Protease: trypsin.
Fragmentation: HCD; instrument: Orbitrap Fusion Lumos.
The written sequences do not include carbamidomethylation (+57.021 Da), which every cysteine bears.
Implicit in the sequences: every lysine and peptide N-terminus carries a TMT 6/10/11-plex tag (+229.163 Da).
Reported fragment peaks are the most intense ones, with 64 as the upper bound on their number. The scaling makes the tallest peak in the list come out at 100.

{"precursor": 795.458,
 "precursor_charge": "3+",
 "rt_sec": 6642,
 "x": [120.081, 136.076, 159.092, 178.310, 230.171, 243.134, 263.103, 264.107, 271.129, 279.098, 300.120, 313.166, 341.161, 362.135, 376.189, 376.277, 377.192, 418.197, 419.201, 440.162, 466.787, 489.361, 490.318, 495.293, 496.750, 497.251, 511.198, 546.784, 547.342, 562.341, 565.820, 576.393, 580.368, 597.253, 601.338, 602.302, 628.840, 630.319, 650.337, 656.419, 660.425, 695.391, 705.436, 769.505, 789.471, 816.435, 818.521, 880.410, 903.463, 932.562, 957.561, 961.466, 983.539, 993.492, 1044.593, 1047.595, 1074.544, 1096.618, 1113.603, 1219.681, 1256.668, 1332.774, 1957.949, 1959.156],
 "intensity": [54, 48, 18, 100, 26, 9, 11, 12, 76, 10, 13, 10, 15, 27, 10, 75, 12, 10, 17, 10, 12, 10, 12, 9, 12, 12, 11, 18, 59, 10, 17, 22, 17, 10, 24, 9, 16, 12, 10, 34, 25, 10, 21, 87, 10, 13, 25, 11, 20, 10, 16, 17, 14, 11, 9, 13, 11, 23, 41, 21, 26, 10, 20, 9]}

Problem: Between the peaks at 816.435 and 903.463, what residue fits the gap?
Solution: A gap of 87.028 fits serine (S), residue mass 87.032.

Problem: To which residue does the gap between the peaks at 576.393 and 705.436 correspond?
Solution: The gap comes to 129.043. The residue that fits is glutamate (E), residue mass 129.043.

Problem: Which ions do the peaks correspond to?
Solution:
  159.092 imm W
  230.171 tag ion
  376.277 y1
  489.361 y2
  576.393 y3
  602.302 b3
  705.436 y4
  816.435 b5
  818.521 y5
  903.463 b6
  1113.603 b8

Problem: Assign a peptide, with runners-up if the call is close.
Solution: QEDLTSPLPGWIIESLK (secure, 99%)

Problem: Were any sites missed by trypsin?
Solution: Zero.

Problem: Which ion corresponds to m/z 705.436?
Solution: mz=705.436; ion=y4; description=the last 4 residues (ESLK), charge 1+

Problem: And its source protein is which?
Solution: F17A17.37 protein (ATHA2-1, Q9SFB1), residues 221 to 237.